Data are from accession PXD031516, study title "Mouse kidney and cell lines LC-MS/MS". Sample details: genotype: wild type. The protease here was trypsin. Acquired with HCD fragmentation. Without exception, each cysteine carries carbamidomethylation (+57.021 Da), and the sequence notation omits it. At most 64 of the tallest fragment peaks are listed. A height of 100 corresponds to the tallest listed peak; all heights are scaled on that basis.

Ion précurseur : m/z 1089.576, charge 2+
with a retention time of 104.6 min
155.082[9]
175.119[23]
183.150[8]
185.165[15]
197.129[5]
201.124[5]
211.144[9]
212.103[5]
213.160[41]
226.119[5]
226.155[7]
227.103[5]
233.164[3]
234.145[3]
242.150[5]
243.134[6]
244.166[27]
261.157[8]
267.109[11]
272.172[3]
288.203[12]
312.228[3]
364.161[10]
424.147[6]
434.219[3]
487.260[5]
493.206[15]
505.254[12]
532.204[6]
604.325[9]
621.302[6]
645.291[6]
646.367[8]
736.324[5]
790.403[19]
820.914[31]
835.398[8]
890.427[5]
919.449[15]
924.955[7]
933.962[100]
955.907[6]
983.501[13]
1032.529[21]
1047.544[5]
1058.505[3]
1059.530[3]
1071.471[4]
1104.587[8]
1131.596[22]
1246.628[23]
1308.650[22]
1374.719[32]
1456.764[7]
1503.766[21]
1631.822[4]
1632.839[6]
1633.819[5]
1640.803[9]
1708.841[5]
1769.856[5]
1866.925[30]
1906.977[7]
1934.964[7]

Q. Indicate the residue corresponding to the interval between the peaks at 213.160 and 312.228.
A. The gap comes to 99.068. The residue that fits is valine (V), residue mass 99.068.

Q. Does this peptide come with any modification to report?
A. The answer is no.

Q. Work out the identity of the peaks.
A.
* 175.12 = y(1) +R
* 434.22 = y(3) +CV
* 505.25 = y(4) +A
* 604.33 = y(5) +V
* 790.40 = y(6) +W
* 919.45 = y(7) +E
* 1032.53 = y(8) +L
* 1131.60 = y(9) +V
* 1246.63 = y(10) +D
* 1374.72 = y(11) +K
* 1503.77 = y(12) +E
* 820.91 = y(13)^2 +H
* 1769.86 = y(14) +E
* 1866.93 = y(15) +P
* 933.96 = y(15)^2
* 983.50 = y(16)^2 +V
* 213.16 = b(2) +VL
* 312.23 = b(3) +V
* 1047.54 = b(9)
* 924.96 = y(15)-18^2
* 185.17 = a(2)
* 197.13 = internal VP
* 227.10 = internal PE
* 243.13 = internal LE
* 267.11 = internal EH
* 364.16 = internal PEH
* 493.21 = internal PEHE
* 621.30 = internal PEHEK
* 736.32 = internal PEHEKD

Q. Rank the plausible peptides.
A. VLVPEHEKDVLEWVACVR
How sure: very strong